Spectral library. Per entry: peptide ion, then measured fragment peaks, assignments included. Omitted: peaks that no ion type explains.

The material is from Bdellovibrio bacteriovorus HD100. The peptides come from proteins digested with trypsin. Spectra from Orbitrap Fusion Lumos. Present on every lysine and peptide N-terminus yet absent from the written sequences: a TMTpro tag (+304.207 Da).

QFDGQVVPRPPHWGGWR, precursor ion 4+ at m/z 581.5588
    120.080: 35 immonium F
    254.160: 21 int(PR)
    263.102: 10 int(FD)
    305.214: 16 intact tag
    353.228: 8 int(VPR)
    405.279: 9 a1
    433.272: 88 b1
    475.239: 18 y4
    496.745: 18 y8(2+)
    563.315: 11 b2-17
    614.809: 10 y10-17(2+)
    623.321: 100 y10(2+)
    661.317: 21 y5
    672.856: 61 y11(2+)
    695.366: 27 b3
    722.389: 53 y12(2+)
    752.388: 15 b4
    786.423: 8 y13(2+)
    814.927: 22 y14(2+)
    880.446: 33 b5
    992.481: 39 y8
    1228.608: 11 y10-17
Match probability: 0.99

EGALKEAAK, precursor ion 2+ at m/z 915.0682
    305.214: 46 intact tag
    434.257: 92 b1
    451.319: 92 y1
    522.355: 62 y2
    562.315: 49 b3
    593.393: 82 y3
    634.412: 41 y6(2+)
    654.388: 30 b7(2+)
    675.400: 65 b4
    689.911: 33 b8(2+)
    698.441: 78 y8(2+)
    722.436: 89 y4
    906.064: 88 p-18(2+)
    1107.701: 100 b5
    1236.737: 72 b6
    1307.784: 78 b7
    1378.816: 82 b8
    1395.879: 58 y8
Match probability: 0.99

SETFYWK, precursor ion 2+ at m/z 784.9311
    305.214: 53 intact tag
    392.245: 26 b1
    451.318: 100 y1
    622.339: 22 b3
    637.398: 28 y2
    769.404: 39 b4
    800.459: 33 y3
    932.469: 33 b5
    947.531: 26 y4
Match probability: 0.99